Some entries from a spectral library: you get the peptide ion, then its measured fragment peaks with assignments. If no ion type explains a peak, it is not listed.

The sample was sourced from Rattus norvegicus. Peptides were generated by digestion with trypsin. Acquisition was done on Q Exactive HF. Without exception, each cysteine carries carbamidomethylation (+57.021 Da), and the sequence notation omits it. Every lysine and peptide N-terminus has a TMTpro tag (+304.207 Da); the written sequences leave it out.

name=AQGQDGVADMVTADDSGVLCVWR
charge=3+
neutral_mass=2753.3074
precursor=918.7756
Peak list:
175.119   15 y1 | 201.123   4 int(VT) | 361.198   14 y2 |
376.251   17 b1 | 460.266   8 y3 | 504.310   26 b2 |
561.331   9 b3 | 620.297   22 y4 | 689.389   6 b4 |
733.381   27 y5 | 804.417   33 b5 | 832.449   7 y6 |
844.412   5 b6-NH3 | 861.438   100 b6 | 889.471   19 y7 |
932.511   19 a7 | 960.506   56 b7 | 976.503   35 y8 |
1031.543   21 b8 | 1091.530   24 y9 | 1128.559   5 b9-H2O |
1146.571   47 b9 | 1206.556   34 y10 | 1277.599   39 b10 |
1360.629   5 y12-H2O | 1376.680   8 b11 | 1378.641   50 y12 |
1459.710   4 b12-H2O
Confidence: very strong

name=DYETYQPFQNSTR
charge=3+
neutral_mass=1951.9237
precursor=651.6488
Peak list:
120.081   4 Imm-F | 136.076   70 Imm-Y | 175.119   5 y1 |
217.133   6 int(PF-CO) | 245.128   3 int(PF) | 292.129   4 int(YQ) |
305.214   2 whole tag | 363.198   2 y3 | 373.187   4 int(QPF) |
420.241   15 b1 | 460.214   2 y4-NH3 | 477.241   6 y4 |
555.309   3 a2 | 583.304   17 b2 | 588.272   3 y5-NH3 |
605.300   11 y5 | 684.352   6 a3 | 712.347   35 b3 |
752.368   15 y6 | 785.400   6 a4 | 795.384   34 b4-H2O |
813.394   36 b4 | 831.409   2 y7-H2O | 832.394   7 y7-NH3 |
849.420   100 y7 | 948.462   4 a5 | 958.446   3 b5-H2O |
959.467   7 y8-H2O | 960.453   11 y8-NH3 | 976.458   5 b5 |
977.478   10 y8 | 1104.512   4 b6 | 1140.543   2 y9
Confidence: very strong

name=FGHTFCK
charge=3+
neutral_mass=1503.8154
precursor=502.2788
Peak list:
110.071   100 Imm-H | 120.081   15 Imm-F | 167.093   4 int(GH-CO) |
195.088   5 int(GH) | 305.214   12 whole tag | 424.288   5 a1 |
451.320   27 y1 | 452.283   19 b1 | 509.304   87 b2 |
611.350   51 y2 | 618.368   50 a3 | 646.363   49 b3 |
719.416   9 a4 | 729.400   30 b4-H2O | 747.410   20 b4 |
758.419   26 y3 | 859.466   12 y4
Confidence: very strong

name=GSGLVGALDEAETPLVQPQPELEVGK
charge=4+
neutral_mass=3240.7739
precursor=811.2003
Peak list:
183.149   13 int(PL-CO) | 199.107   7 int(TP) | 211.144   18 int(PL) |
226.118   19 int(QP) | 227.102   16 int(PE) | 245.077   9 int(DE) |
310.212   11 int(PLV) | 340.187   11 int(PEL) | 357.177   11 int(GALD) |
438.271   17 int(PLVQ) | 451.320   15 y1 | 469.229   14 int(PELE) |
506.289   9 b3 | 508.341   79 y2 | 591.378   7 a4 |
607.409   41 y3 | 619.373   58 b4 | 663.383   7 int(PLVQPQ) |
718.442   81 b5 | 736.452   26 y4 | 775.463   76 b6 |
818.505   9 a7 | 846.500   100 b7 | 849.536   17 y5 |
959.584   40 b8 | 1075.630   78 y7 | 1203.653   20 b10 |
1274.692   15 b11 | 1300.743   41 y9 | 1403.733   10 b12 |
1410.792   9 y10-H2O | 1504.781   14 b13 | 1738.007   8 y13 |
1795.976   7 b16-H2O
Confidence: very strong

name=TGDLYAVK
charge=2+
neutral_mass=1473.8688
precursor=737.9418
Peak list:
305.214   17 whole tag | 406.262   7 b1 | 451.320   41 y1 |
550.388   14 y2 | 578.310   30 b3 | 621.425   17 y3 |
784.489   9 y4 | 854.457   22 b5 | 897.571   11 y5 |
925.495   27 b6 | 1024.564   20 b7 | 1474.882   100 precursor
Confidence: very strong